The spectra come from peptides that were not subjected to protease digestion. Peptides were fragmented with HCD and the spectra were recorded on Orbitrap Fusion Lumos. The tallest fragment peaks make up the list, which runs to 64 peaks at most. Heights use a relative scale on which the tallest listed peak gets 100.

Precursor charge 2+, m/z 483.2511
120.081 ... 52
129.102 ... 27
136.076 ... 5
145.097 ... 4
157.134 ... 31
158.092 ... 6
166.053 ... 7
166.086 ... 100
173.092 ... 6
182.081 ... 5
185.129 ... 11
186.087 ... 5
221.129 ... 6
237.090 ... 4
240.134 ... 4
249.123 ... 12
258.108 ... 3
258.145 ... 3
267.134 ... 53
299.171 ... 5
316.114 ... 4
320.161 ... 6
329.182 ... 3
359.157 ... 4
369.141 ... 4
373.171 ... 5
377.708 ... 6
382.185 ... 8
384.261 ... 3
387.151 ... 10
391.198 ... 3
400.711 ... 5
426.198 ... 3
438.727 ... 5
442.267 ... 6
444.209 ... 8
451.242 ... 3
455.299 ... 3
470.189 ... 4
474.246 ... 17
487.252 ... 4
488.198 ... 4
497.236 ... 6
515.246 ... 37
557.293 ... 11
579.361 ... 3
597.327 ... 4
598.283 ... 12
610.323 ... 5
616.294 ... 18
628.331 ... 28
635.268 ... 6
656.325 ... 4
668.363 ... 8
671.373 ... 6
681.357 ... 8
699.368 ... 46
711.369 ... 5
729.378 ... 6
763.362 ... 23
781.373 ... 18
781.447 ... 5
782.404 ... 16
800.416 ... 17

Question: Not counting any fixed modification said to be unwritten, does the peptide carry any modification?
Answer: None.

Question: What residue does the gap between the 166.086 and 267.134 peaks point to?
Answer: Delta = 101.048; match: threonine (T) (residue mass 101.048).

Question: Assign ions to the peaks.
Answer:
166.09 y1
267.13 y2
781.37 y7
185.13 b2
442.27 b4
557.29 b5
628.33 b6
699.37 b7
800.42 b8
400.71 b8²⁺
249.12 y2-H2O
320.16 y3-H2O
391.20 y4-H2O
635.27 y6-H2O
763.36 y7-H2O
382.19 y7-H2O²⁺
438.73 y8-H2O²⁺
610.32 b6-H2O
681.36 b7-H2O
782.40 b8-H2O
157.13 a2
671.37 a7
474.25 prec-H2O²⁺
145.10 internal-AT-CO
173.09 internal-AT
240.13 internal-KE-H2O
258.11 internal-DAA
258.15 internal-KE
316.11 internal-EDA
359.16 internal-DAAT
373.17 internal-KED
387.15 internal-EDAA
444.21 internal-KEDA
120.08 immonium F

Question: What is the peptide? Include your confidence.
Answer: ALKEDAATF, almost certain, 99%

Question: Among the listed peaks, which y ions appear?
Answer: y1, y2 and y7.

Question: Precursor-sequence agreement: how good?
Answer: The m/z calculates to 483.2506, so the error is +1.1 ppm.